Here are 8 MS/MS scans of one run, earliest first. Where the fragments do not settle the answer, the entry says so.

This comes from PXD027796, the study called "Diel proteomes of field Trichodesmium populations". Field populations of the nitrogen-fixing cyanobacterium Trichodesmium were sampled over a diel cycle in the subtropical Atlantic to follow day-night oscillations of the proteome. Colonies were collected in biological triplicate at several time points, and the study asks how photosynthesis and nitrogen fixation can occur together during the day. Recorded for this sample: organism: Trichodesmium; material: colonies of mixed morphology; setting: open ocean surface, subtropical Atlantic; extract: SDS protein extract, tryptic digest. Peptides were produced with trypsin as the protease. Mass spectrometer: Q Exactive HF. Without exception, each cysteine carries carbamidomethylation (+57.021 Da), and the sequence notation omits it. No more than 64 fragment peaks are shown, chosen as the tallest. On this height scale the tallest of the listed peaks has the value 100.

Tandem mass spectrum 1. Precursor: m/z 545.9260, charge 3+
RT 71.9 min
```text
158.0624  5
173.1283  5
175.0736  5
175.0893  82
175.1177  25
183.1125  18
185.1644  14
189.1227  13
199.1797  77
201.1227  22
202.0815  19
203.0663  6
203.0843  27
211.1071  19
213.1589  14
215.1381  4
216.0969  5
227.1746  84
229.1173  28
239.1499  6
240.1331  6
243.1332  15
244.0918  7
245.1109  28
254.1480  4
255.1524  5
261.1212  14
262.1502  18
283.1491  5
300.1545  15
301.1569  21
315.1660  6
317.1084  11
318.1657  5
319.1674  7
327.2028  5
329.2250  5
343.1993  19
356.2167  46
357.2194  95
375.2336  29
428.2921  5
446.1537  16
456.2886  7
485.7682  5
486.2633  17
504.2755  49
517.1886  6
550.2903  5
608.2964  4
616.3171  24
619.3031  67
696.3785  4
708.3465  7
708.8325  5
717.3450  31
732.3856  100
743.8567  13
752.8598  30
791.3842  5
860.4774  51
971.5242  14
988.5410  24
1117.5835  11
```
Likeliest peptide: MASDNEQKLDELSR (prob. 0.99)
PTMs: none
Explained peaks: 175.1177 (y1) | 262.1502 (y2) | 375.2336 (y3) | 504.2755 (y4) | 619.3031 (y5) | 732.3856 (y6) | 860.4774 (y7) | 988.5410 (y8) | 1117.5835 (y9) | 616.3171 (y10^2) | 717.3450 (y12^2) | 752.8598 (y13^2) | 203.0843 (b2) | 357.2194 (y3-H2O) | 486.2633 (y4-H2O) | 485.7682 (y8-H2O^2) | 550.2903 (y9-H2O^2) | 708.3465 (y12-H2O^2) | 708.8325 (y12-NH3^2) | 743.8567 (y13-H2O^2) | 175.0893 (a2) | 173.1283 (internal LS-CO) | 183.1125 (internal LS-H2O) | 201.1227 (internal LS) | 203.0663 (internal SD) | 215.1381 (internal EL-CO) | 216.0969 (internal NE-CO) | 229.1173 (internal LD) | 243.1332 (internal EL) | 244.0918 (internal NE) | 317.1084 (internal SDN) | 446.1537 (internal SDNE)

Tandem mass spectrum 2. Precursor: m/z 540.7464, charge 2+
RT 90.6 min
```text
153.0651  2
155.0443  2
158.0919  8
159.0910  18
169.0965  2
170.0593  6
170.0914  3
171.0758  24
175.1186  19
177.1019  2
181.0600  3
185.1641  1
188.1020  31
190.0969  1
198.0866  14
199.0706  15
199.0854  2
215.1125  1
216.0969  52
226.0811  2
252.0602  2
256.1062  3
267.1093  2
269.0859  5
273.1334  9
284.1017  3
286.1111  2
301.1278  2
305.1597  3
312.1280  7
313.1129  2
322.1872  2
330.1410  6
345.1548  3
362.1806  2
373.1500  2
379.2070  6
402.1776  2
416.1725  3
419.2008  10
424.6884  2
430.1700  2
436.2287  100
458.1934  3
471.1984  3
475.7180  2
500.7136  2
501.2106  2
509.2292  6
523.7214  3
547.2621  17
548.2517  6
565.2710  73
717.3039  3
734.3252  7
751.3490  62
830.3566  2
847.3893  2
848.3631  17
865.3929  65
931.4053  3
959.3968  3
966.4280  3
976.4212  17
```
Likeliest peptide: NTNWEGGFR (prob. 0.99)
PTMs: none
Explained peaks: 175.1186 (y1) | 322.1872 (y2) | 379.2070 (y3) | 436.2287 (y4) | 565.2710 (y5) | 751.3490 (y6) | 865.3929 (y7) | 216.0969 (b2) | 330.1410 (b3) | 158.0919 (y1-NH3) | 305.1597 (y2-NH3) | 362.1806 (y3-NH3) | 419.2008 (y4-NH3) | 547.2621 (y5-H2O) | 734.3252 (y6-NH3) | 847.3893 (y7-H2O) | 848.3631 (y7-NH3) | 424.6884 (y7-NH3^2) | 198.0866 (b2-H2O) | 199.0706 (b2-NH3) | 312.1280 (b3-H2O) | 313.1129 (b3-NH3) | 188.1020 (a2) | 273.1334 (internal NW-CO) | 301.1278 (internal NW) | 373.1500 (internal WEG) | 402.1776 (internal TNW) | 430.1700 (internal NWE) | 159.0910 (W immonium)

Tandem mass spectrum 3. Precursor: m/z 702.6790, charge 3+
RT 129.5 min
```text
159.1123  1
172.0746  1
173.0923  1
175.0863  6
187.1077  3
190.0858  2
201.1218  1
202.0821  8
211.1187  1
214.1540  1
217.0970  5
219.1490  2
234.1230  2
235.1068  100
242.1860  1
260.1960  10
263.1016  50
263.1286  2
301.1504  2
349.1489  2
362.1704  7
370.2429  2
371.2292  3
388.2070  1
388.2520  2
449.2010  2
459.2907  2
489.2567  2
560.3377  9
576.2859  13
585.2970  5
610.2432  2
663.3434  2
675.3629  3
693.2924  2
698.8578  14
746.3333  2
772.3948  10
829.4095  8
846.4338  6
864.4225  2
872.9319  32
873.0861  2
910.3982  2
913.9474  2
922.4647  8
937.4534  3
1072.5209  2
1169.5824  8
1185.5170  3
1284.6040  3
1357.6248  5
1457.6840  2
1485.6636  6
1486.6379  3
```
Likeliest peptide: DFVSNFARPPEGNDTAQIK (prob. 0.99)
PTMs: none
Explained peaks: 260.1960 (y2) | 388.2520 (y3) | 459.2907 (y4) | 560.3377 (y5) | 675.3629 (y6) | 846.4338 (y8) | 1072.5209 (y10) | 1169.5824 (y11) | 585.2970 (y11^2) | 663.3434 (y12^2) | 698.8578 (y13^2) | 772.3948 (y14^2) | 829.4095 (y15^2) | 872.9319 (y16^2) | 922.4647 (y17^2) | 263.1016 (b2) | 362.1704 (b3) | 449.2010 (b4) | 937.4534 (b8) | 242.1860 (y2-H2O) | 370.2429 (y3-H2O) | 371.2292 (y3-NH3) | 576.2859 (y11-H2O^2) | 864.4225 (y16-NH3^2) | 913.9474 (y17-NH3^2) | 693.2924 (b6-NH3) | 235.1068 (a2) | 159.1123 (internal VS-CO) | 173.0923 (internal TA) | 187.1077 (internal VS) | 202.0821 (internal SN) | 301.1504 (internal VSN) | 349.1489 (internal SNF) | 489.2567 (internal NFAR) | 610.2432 (internal PPEGND)

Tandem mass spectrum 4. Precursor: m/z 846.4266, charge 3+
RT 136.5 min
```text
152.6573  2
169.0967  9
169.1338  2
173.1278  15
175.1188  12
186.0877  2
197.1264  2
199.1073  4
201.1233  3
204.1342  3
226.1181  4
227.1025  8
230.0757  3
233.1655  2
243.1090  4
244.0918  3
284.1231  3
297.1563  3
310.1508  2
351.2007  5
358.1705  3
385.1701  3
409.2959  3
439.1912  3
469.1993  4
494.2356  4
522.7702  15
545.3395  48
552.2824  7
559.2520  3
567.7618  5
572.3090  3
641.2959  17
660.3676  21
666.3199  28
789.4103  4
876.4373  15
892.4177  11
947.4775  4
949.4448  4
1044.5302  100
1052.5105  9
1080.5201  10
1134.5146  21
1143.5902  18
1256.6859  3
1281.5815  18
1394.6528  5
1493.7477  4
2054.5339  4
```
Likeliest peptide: unknown

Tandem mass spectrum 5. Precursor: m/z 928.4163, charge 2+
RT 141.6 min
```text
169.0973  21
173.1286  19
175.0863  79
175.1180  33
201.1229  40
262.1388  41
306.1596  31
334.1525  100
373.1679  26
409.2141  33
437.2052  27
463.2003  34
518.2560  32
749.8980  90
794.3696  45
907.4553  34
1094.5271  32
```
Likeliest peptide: FWEYHDALFEQQDK (prob. 0.90)
PTMs: none
Explained peaks: 262.1388 (y2) | 518.2560 (y4) | 794.3696 (y6) | 907.4553 (y7) | 334.1525 (b2) | 463.2003 (b3) | 373.1679 (y3-NH3) | 306.1596 (a2)

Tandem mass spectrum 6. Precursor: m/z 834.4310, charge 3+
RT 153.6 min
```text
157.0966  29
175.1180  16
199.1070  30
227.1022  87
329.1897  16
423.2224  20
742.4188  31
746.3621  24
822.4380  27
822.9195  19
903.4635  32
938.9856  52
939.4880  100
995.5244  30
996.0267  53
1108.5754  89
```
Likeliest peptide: GVEPEIAYGRPDAYQLTQALGPR (prob. 0.90)
PTMs: none
Explained peaks: 175.1180 (y1) | 329.1897 (y3) | 742.4188 (y7) | 903.4635 (y16^2) | 938.9856 (y17^2) | 995.5244 (y18^2) | 1108.5754 (y20^2) | 157.0966 (b2) | 199.1070 (internal EP-CO) | 227.1022 (internal EP) | 939.4880 (y17^2 iso1) | 996.0267 (y18^2 iso1)

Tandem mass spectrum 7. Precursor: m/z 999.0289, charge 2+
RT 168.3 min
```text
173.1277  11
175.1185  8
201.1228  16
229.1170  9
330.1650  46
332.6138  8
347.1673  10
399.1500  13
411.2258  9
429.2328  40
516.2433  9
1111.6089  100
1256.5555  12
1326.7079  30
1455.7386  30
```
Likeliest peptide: TVDLIESQPVVENLIGDR (prob. 0.90)
PTMs: none
Explained peaks: 175.1185 (y1) | 347.1673 (y3) | 1111.6089 (y10) | 1326.7079 (y12) | 1455.7386 (y13) | 201.1228 (b2) | 429.2328 (b4) | 411.2258 (b4-H2O) | 173.1277 (a2) | 229.1170 (internal DL) | 330.1650 (internal IES)

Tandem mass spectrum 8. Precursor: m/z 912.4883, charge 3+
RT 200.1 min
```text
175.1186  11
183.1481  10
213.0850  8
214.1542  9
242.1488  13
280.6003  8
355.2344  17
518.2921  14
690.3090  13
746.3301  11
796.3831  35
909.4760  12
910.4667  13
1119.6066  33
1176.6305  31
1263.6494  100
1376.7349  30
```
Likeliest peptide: QLILTTPDLSNYISGPILYDETIR (prob. 0.90)
PTMs: none
Explained peaks: 175.1186 (y1) | 518.2921 (y4) | 796.3831 (y6) | 909.4760 (y7) | 1119.6066 (y9) | 1176.6305 (y10) | 1263.6494 (y11) | 1376.7349 (y12) | 242.1488 (b2) | 355.2344 (b3) | 214.1542 (a2) | 213.0850 (internal PD) | 690.3090 (internal PDLSNY)